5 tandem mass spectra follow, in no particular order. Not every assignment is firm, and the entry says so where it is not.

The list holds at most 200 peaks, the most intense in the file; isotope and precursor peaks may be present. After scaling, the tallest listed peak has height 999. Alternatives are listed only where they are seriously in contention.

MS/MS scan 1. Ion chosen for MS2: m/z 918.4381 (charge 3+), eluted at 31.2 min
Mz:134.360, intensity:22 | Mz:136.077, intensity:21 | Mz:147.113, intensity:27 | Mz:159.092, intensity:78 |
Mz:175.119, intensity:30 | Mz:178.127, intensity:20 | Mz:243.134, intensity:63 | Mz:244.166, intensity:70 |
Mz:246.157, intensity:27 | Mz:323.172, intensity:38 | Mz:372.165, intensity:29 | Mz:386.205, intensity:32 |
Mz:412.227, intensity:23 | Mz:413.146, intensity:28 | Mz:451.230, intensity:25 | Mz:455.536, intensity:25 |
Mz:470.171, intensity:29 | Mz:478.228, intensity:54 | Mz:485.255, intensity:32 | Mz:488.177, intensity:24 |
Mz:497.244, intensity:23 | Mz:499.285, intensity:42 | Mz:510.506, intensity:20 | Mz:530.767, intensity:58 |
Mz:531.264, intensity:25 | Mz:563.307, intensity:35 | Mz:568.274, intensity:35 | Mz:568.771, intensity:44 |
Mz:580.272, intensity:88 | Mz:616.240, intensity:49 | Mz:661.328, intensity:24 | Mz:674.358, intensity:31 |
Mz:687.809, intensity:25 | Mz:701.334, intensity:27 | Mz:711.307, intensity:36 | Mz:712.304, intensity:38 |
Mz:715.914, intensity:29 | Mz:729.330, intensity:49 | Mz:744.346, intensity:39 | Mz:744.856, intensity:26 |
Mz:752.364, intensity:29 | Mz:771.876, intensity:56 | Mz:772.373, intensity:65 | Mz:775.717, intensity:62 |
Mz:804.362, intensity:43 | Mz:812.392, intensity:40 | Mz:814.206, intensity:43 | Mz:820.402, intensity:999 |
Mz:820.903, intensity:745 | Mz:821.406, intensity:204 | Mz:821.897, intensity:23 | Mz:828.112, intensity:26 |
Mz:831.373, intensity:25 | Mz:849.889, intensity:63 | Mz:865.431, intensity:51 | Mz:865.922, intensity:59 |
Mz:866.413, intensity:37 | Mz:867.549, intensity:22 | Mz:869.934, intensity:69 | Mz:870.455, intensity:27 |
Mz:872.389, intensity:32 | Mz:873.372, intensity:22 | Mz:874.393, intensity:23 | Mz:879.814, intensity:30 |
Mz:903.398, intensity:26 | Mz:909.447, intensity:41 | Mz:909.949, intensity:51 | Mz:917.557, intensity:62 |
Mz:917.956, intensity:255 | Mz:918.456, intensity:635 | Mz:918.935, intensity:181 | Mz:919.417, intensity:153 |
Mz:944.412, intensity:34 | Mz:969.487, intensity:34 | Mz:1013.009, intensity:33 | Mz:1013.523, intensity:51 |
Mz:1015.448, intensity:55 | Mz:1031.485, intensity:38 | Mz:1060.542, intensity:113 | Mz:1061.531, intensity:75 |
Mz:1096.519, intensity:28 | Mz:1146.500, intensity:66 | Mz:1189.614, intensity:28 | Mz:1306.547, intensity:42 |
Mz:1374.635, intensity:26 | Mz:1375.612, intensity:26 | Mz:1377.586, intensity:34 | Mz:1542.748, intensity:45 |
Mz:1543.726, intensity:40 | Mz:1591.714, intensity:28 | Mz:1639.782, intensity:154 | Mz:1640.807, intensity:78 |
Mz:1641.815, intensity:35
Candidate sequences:
1. EDWGQLSGAAVPPQGAEPQSNAGPRPH - 0.90
Precursor mass error: -1.0 ppm; Matched intensity: 50%; Cleavages seen: 11 of 26; Precursor neutral mass: 2752.292 Da; Peptide ends: one end was not made by the enzyme; Order not shown by the fragments: E1-G4, P13-E17, P18-A22, G23-H27
Annotation: 159.092 (imm. W), 323.172 (internal-PPQ), 372.165 (internal-WGQ), 386.205 (internal-GQLS), 413.146 (b3-H2O), 451.230 (internal-PPQGA), 470.171 (b4-H2O), 485.255 (internal-WGQL), 488.177 (b4), 530.767 (y10^2+), 531.264 (y10^2+ 13C), 563.307 (y5), 580.272 (internal-PPQGAE), 616.240 (b5), 711.307 (b6-H2O), 712.304 (b6-NH3), 729.330 (b6), 771.876 (y15^2+), 772.373 (y15^2+ 13C), 820.402 (y16^2+), 820.903 (y16^2+ 13C), 821.406 (y16^2+ 13C2), 869.934 (y17^2+), 873.372 (b8), 944.412 (b9), 969.487 (y20^2+), 1013.009 (y21^2+), 1015.448 (b10), 1060.542 (y10), 1096.519 (b11-H2O), 1542.748 (y15), 1639.782 (y16)

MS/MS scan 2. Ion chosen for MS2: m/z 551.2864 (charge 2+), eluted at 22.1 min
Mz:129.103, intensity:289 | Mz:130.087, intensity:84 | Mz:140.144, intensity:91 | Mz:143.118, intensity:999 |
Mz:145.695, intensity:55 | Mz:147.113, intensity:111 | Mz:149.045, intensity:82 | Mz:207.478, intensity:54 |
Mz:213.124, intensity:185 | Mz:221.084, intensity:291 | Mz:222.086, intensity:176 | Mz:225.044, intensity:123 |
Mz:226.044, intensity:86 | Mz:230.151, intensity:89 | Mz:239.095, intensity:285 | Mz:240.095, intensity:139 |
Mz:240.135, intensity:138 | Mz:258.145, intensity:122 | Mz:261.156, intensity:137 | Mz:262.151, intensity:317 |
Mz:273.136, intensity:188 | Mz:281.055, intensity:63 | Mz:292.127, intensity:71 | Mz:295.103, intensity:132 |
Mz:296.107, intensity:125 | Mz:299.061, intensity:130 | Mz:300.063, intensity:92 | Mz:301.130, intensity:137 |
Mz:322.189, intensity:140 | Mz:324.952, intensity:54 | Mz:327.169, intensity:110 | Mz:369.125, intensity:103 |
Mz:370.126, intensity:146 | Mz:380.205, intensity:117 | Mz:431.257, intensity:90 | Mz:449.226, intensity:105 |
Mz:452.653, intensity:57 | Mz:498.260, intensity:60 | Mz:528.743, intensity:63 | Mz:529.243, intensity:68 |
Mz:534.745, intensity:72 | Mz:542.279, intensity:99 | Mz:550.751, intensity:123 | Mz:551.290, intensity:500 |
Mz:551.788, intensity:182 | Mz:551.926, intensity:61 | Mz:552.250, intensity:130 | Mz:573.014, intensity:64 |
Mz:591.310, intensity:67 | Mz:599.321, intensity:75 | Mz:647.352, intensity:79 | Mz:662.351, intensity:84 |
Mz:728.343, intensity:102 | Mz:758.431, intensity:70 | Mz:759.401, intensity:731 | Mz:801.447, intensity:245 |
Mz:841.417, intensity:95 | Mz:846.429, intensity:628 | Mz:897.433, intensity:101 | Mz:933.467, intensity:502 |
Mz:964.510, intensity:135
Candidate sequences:
1. HYGALQ[+0.9840]GLNK - 0.95
Precursor mass error: -2.9 ppm; Matched intensity: 23%; Cleavages seen: 6 of 9; Precursor neutral mass: 1100.558 Da; Order not shown by the fragments: G3-Q6
Annotation: 129.103 (y1-H2O), 130.087 (y1-NH3), 147.113 (y1), 261.156 (y2), 273.136 (a2), 301.130 (b2), 431.257 (y4), 551.290 (precursor^2+), 551.788 (precursor^2+ 13C), 728.343 (b7), 801.447 (y8), 841.417 (b8), 964.510 (y9)

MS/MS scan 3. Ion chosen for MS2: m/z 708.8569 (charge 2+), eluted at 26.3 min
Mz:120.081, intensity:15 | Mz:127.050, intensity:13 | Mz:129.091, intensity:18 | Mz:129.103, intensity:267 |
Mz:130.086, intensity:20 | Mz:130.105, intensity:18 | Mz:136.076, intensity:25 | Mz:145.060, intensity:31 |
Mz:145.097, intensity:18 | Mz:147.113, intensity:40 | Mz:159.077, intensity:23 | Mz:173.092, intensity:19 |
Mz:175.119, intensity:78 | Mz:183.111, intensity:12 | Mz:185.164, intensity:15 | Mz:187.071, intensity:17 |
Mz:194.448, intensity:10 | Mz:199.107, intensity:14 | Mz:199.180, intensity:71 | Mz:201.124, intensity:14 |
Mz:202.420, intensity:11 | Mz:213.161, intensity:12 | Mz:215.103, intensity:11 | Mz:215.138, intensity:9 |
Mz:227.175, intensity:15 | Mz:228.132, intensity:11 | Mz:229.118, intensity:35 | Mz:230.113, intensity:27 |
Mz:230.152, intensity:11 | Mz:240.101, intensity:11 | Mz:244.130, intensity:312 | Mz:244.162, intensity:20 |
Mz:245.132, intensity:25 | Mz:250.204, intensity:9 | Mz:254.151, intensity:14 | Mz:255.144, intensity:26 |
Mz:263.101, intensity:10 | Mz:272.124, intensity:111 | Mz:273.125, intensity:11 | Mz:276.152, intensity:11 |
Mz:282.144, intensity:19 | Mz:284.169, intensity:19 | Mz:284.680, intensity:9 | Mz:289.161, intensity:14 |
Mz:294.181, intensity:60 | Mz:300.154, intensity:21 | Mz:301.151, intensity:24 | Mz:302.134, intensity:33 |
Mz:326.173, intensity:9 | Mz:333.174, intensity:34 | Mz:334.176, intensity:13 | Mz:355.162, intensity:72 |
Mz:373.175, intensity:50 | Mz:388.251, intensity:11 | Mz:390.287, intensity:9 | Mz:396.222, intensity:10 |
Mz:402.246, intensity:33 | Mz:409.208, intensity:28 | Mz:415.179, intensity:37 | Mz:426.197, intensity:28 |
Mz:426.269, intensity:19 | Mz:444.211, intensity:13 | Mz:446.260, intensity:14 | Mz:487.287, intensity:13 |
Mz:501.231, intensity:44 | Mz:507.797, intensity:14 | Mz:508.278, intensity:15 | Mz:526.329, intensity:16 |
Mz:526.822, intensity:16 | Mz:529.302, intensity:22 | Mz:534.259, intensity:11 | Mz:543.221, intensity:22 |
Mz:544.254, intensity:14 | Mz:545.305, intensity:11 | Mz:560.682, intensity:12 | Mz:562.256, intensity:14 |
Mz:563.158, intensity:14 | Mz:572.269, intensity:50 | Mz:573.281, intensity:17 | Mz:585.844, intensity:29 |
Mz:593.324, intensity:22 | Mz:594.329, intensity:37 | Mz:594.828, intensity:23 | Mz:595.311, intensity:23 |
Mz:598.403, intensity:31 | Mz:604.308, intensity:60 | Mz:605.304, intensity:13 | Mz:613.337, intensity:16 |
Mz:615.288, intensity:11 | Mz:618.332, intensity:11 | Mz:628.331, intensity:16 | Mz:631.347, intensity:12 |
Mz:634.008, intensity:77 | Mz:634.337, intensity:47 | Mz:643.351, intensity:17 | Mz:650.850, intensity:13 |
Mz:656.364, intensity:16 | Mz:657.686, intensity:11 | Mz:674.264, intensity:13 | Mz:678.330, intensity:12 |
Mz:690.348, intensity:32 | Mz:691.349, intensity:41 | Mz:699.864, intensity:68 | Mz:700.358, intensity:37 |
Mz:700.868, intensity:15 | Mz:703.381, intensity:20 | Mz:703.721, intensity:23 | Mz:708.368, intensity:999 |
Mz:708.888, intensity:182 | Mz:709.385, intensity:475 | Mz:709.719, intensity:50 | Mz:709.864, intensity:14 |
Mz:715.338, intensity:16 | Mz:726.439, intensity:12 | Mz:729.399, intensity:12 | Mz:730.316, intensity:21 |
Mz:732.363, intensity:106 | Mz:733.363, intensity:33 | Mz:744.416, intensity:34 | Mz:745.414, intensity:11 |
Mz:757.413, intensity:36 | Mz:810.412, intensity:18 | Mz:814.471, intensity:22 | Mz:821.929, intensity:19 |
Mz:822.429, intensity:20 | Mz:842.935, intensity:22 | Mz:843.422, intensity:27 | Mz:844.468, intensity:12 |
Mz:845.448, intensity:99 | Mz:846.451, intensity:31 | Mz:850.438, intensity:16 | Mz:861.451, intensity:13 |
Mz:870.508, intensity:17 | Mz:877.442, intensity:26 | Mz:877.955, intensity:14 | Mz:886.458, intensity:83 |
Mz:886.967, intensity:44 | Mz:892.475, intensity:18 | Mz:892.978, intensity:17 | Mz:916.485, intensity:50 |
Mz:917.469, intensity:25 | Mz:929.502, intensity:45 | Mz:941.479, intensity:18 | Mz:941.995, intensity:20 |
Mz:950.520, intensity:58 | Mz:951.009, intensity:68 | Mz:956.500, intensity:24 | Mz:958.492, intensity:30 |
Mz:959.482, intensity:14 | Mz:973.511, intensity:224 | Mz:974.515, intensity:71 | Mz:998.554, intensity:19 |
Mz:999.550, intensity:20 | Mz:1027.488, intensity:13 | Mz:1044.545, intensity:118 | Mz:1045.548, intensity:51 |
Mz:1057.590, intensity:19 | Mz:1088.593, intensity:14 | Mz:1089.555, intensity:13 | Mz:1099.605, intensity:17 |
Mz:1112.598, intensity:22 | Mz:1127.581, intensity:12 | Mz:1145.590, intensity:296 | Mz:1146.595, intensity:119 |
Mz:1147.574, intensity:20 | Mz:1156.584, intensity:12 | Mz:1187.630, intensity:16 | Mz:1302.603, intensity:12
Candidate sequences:
1. [+57.0215]-DVTAGAIQSDLNR - 0.65
2. D[+57.0215]VTAGAIQSDLNR - 0.05
Localization is not certain.
Precursor neutral mass: 1415.699 Da
Annotation under the best match: 145.060 (a1), 145.097 (internal-TA-CO), 173.092 (internal-TA), 175.119 (y1), 183.111 (internal-VT-H2O), 201.124 (internal-VT), 228.132 (internal-LN), 229.118 (internal-DL), 230.113 (internal-TAG), 244.130 (a2), 245.132 (a2 13C), 272.124 (b2), 273.125 (b2 13C), 289.161 (y2), 301.151 (internal-TAGA), 355.162 (b3-H2O), 373.175 (b3), 402.246 (y3), 426.197 (b4-H2O), 444.211 (b4), 501.231 (b5), 572.269 (b6), 604.308 (y5), 715.338 (y6-NH3), 732.363 (y6), 733.363 (y6 13C), 845.448 (y7), 846.451 (y7 13C), 916.485 (y8), 973.511 (y9), 974.515 (y9 13C), 1044.545 (y10), 1045.548 (y10 13C), 1127.581 (y11-H2O), 1145.590 (y11), 1146.595 (y11 13C)

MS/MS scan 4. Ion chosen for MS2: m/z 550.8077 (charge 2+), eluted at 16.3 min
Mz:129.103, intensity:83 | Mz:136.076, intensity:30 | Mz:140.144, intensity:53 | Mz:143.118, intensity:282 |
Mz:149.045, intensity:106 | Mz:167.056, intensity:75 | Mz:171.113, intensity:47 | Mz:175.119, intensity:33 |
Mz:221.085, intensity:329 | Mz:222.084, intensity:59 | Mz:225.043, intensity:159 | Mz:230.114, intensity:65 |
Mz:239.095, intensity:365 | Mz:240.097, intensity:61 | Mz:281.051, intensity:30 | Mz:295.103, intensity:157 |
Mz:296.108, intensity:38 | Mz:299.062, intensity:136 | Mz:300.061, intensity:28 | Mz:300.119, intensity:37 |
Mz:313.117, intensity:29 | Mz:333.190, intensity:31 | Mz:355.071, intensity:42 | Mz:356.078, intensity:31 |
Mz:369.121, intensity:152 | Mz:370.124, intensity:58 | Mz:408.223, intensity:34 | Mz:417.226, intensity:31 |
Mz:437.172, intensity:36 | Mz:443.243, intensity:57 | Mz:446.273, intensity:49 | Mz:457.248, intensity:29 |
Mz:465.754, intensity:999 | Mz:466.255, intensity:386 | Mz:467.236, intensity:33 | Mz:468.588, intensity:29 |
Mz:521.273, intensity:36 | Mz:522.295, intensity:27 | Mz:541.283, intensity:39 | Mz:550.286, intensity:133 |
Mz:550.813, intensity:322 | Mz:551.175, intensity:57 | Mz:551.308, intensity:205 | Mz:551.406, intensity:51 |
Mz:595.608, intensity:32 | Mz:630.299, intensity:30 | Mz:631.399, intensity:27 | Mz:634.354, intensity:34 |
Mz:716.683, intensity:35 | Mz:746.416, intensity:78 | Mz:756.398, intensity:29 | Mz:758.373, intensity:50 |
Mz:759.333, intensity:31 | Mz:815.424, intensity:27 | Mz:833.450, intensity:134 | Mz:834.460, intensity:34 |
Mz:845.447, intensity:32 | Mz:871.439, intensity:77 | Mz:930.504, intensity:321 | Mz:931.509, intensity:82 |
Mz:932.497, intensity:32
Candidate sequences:
1. GIPSDK[+57.0215]ISAR - 0.70
Precursor neutral mass: 1099.601 Da
Annotation: 143.118 (a2), 171.113 (b2), 175.119 (y1), 300.119 (internal-PSD), 333.190 (y3), 408.223 (y7-H2O^2+), 417.226 (y7^2+), 446.273 (y4), 465.754 (y8^2+), 466.255 (y8^2+ 13C), 522.295 (y9^2+), 746.416 (y6), 833.450 (y7), 834.460 (y7 13C), 930.504 (y8), 931.509 (y8 13C)

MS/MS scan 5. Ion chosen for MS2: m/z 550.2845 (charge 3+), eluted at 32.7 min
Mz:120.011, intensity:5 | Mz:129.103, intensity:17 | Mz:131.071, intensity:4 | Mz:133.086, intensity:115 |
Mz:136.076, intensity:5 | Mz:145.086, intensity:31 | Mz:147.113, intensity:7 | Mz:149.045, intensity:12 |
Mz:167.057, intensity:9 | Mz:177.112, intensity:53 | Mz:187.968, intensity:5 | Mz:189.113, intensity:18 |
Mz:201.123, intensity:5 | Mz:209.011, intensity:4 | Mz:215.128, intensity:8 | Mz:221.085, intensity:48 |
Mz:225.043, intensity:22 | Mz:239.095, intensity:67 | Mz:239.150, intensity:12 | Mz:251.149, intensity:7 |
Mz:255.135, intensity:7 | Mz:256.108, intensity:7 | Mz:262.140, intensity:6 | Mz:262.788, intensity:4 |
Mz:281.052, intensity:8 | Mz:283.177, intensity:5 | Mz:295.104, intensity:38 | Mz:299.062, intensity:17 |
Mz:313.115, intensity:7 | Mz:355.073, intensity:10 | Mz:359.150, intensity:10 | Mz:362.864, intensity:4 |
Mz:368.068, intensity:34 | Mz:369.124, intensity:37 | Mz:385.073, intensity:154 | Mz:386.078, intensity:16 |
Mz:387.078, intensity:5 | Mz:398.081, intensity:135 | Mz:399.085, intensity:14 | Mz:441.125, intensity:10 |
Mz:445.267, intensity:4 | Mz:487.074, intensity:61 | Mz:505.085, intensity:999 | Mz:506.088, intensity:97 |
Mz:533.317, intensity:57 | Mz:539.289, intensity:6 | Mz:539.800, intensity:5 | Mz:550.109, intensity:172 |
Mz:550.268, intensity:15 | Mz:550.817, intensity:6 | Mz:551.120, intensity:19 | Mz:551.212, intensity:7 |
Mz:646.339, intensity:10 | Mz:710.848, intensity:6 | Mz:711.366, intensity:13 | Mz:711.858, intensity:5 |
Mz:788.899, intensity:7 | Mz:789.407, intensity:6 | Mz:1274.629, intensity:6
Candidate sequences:
1. AGVEVDERGFINVDK isolated at M+1 - 0.60
Precursor neutral mass: 1647.832 Da (M+1 peak)
Annotation: 129.103 (y1-H2O), 147.113 (y1), 262.140 (y2), 539.289 (y9^2+), 646.339 (y11^2+), 710.848 (y12^2+), 788.899 (y14^2+), 789.407 (y14^2+ 13C), 1274.629 (y11-NH3)

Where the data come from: Cleavage enzyme: trypsin. The peptide ions were fragmented by HCD; the mass spectrometer was LTQ Orbitrap Elite.